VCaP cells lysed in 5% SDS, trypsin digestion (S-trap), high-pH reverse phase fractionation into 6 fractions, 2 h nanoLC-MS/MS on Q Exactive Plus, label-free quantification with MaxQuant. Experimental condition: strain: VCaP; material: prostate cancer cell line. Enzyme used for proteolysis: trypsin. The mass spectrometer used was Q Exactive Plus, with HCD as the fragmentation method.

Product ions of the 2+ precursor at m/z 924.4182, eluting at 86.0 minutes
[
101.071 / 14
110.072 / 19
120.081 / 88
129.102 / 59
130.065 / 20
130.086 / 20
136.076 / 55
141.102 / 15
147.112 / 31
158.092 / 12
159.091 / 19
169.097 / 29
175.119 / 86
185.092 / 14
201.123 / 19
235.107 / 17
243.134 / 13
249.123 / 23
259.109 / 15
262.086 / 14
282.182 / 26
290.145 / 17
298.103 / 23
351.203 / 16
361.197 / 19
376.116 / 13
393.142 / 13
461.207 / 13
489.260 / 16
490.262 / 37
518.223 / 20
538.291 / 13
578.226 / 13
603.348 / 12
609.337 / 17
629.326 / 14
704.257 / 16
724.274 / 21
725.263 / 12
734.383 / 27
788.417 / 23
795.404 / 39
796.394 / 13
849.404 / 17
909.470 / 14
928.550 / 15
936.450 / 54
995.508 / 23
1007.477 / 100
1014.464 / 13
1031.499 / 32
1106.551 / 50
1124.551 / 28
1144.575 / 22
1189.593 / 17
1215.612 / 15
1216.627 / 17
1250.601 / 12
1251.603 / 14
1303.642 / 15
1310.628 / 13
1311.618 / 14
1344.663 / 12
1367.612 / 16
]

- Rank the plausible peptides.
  {"EFGFNM[+15.9949]VASDMISLDR": "99%"}

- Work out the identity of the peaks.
  175.12 is y1, 290.15 is y2, 490.26 is y4, 603.35 is y5, 734.38 is y6, 849.40 is y7, 936.45 is y8, 1007.48 is y9, 1106.55 is y10, 1367.61 is y12, 158.09 is y1-NH3, 1189.59 is y11-CH4SO, 259.11 is b2-H2O, 578.23 is b5-NH3, 724.27 is b6-H2O, 725.26 is b6-NH3, 249.12 is a2, 120.08 is imm(F)

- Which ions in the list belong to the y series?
  y1, y2, y4, y5, y6, y7, y8, y9, y10 and y12.